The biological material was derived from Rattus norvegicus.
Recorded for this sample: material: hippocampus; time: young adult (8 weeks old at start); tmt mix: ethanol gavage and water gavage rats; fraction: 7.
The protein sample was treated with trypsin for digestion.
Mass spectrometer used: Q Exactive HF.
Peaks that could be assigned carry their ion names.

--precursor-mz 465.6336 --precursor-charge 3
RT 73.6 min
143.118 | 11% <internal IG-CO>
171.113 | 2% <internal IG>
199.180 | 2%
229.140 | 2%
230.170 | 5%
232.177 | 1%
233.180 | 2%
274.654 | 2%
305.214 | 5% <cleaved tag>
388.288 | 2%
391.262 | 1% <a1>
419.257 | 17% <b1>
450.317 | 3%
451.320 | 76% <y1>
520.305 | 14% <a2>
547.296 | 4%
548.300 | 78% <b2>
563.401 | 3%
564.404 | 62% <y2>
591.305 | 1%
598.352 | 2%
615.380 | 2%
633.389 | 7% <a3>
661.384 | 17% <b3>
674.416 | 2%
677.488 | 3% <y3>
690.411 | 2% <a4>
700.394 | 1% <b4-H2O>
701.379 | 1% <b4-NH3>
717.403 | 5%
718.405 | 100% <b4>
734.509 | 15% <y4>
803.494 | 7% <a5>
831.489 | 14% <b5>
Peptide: [TMTpro]-NEIGILK[TMTpro] (firm)
Mods: a TMTpro tag on the N-terminus and a TMTpro tag on K7
Theoretical neutral mass: 1393.8790 Da
Bond coverage: 6 of 6
Observed mass: 1393.879 Da
Stretches of unproven order: none